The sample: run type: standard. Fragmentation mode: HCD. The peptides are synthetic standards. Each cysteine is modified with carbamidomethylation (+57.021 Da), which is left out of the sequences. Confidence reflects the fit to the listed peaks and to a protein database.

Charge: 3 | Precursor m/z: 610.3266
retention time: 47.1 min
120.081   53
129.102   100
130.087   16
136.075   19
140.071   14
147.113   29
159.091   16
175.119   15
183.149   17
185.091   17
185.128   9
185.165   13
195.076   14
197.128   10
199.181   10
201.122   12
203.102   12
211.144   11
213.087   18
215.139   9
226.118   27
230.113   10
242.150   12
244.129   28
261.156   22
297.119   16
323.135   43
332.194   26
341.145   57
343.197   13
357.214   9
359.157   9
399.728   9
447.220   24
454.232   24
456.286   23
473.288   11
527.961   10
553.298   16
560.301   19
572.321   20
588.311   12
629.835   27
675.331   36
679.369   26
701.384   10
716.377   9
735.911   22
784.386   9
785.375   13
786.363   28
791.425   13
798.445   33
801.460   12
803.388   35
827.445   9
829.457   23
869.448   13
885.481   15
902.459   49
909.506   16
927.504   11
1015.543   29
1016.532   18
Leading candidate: ETQLVDKIVQDLDANK
Estimated probability: 99%
Competing matches: none
PTMs: none
Molecular formula: C78H133N21O29
Calculated monoisotopic mass: 1827.9578 Da
Backbone bonds with an ion: 13 of 15
Measured neutral mass: 1827.958 Da
Order not shown by the fragments: E1-Q3
Peak identities:
120.081   53 [?]
129.102   100 [y1-H2O]
130.087   16 [y1-NH3]
136.075   19 [?]
140.071   14 [?]
147.113   29 [y1]
159.091   16 [?]
175.119   15 [?]
183.149   17 [?]
185.091   17 [?]
185.128   9 [?]
185.165   13 [?]
195.076   14 [?]
197.128   10 [?]
199.181   10 [?]
201.122   12 [?]
203.102   12 [a2]
211.144   11 [?]
213.087   18 [b2-H2O]
215.139   9 [?]
226.118   27 [?]
230.113   10 [internal TQ]
242.150   12 [internal QL]
244.129   28 [y2-NH3]
261.156   22 [y2]
297.119   16 [?]
323.135   43 [?]
332.194   26 [y3]
341.145   57 [b3-H2O]
343.197   13 [internal TQL]
357.214   9 [internal DKI]
359.157   9 [b3]
399.728   9 [?]
447.220   24 [y4]
454.232   24 [b4-H2O]
456.286   23 [?]
473.288   11 [?]
527.961   10 [?]
553.298   16 [b5-H2O]
560.301   19 [y5]
572.321   20 [y10^2+]
588.311   12 [?]
629.835   27 [y11^2+]
675.331   36 [y6]
679.369   26 [y12^2+]
701.384   10 [?]
716.377   9 [?]
735.911   22 [y13^2+]
784.386   9 [?]
785.375   13 [y7-H2O]
786.363   28 [y7-NH3]
791.425   13 [y14-NH3^2+]
798.445   33 [?]
801.460   12 [?]
803.388   35 [y7]
827.445   9 [?]
829.457   23 [?]
869.448   13 [?]
885.481   15 [?]
902.459   49 [y8]
909.506   16 [b8-H2O]
927.504   11 [?]
1015.543   29 [y9]
1016.532   18 [?]